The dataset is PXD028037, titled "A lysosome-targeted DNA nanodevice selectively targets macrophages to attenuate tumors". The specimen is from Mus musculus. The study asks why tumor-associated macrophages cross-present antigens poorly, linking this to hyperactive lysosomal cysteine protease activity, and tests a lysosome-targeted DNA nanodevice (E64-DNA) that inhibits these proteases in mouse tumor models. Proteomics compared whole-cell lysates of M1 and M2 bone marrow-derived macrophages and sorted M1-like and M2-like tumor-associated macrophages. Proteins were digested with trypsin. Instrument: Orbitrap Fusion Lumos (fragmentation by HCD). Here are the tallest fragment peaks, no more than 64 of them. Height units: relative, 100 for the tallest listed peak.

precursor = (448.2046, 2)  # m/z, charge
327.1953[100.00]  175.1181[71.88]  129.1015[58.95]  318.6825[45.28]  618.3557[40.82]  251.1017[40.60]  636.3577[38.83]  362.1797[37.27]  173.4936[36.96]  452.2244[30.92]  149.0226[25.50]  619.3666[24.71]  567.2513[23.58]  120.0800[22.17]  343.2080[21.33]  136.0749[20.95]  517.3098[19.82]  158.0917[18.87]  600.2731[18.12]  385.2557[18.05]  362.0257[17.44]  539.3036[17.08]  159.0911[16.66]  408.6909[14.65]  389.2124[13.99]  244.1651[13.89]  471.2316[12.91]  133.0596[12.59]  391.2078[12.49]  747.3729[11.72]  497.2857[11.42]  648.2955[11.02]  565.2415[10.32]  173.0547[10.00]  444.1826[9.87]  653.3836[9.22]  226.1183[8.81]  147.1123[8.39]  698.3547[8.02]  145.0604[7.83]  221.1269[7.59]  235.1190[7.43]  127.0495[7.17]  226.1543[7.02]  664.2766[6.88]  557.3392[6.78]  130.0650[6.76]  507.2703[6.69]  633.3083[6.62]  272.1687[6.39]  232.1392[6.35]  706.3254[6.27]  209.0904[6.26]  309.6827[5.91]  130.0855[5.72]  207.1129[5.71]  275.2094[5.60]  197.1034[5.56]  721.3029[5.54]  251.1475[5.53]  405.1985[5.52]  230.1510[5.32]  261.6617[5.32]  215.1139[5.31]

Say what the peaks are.
175.1181: y1 +R, 232.1392: y2 +G, 452.2244: y4 +GY, 567.2513: y5 +D, 362.1797: y6 2+ +R, 173.0547: b2 +GD, 444.1826: b4 +RD, 251.1017: b5 2+ +G, 664.2766: b6 +Y, 158.0917: y1-NH3, 215.1139: y2-NH3, 706.3254: y6-NH3, 145.0604: a2, 136.0749: imm Y

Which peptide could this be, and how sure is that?
1. GDRDGYGR, very high, 99%